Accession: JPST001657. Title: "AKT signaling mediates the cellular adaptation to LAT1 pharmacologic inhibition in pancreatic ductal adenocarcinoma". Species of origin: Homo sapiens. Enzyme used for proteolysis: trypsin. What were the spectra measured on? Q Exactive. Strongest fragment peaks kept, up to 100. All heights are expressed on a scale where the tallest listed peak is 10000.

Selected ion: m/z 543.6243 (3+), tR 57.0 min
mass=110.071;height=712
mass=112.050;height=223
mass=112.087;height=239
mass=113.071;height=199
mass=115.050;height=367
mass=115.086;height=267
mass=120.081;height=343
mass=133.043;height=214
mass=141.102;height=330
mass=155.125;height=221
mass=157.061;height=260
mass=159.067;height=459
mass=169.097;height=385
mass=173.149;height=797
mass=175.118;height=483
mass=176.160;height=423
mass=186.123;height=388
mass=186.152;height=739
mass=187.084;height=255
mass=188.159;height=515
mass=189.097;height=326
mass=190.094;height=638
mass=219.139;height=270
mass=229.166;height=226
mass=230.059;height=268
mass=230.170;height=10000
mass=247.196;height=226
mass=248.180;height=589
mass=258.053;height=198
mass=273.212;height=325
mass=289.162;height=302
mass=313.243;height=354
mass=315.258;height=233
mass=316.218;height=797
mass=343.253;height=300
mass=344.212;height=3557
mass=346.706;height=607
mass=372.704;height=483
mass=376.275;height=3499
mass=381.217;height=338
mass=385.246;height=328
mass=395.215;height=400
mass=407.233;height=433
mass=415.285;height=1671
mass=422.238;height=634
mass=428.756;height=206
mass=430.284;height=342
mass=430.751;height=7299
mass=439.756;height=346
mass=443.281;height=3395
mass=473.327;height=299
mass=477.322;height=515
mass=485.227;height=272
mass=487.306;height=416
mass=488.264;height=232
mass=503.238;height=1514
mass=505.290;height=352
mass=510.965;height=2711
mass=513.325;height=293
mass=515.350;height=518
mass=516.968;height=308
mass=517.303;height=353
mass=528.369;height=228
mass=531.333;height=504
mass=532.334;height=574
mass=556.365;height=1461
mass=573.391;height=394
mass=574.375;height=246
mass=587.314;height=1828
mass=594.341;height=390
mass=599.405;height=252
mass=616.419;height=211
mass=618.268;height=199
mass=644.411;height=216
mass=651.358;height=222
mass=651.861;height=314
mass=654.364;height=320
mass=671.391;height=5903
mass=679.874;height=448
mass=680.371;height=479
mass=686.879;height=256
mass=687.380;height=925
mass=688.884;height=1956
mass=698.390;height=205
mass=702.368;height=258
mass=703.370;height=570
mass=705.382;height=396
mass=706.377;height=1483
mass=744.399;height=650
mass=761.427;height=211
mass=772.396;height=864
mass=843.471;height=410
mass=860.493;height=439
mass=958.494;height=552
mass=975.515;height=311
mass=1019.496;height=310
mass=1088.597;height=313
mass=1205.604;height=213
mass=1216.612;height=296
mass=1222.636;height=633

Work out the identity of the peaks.
376.275 (y1) | 346.706 (y3^2+) | 344.212 (b1) | 443.281 (b2) | 556.365 (b3) | 671.391 (b4) | 515.350 (y2-17) | 761.427 (y4-98) | 381.217 (y4-98^2+) | 860.493 (y5-98) | 430.751 (y5-98^2+) | 975.515 (y6-98) | 488.264 (y6-98^2+) | 1088.597 (y7-98) | 594.341 (y8-98^2+) | 654.364 (b4-17) | 316.218 (a1) | 415.285 (a2) | 528.369 (a3) | 510.965 (precursor-98^3+) | 112.087 (Imm-R-17) | 133.043 (Imm-C(cam)) | 230.170 (tag ion)

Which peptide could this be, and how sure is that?
[+229.1629]-NVLDVS[+79.9663]C[+57.0215]RK[+229.1629] (prob. 99%)

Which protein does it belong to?
Holliday junction recognition protein (HJURP, Q8NCD3), residues 342 to 350.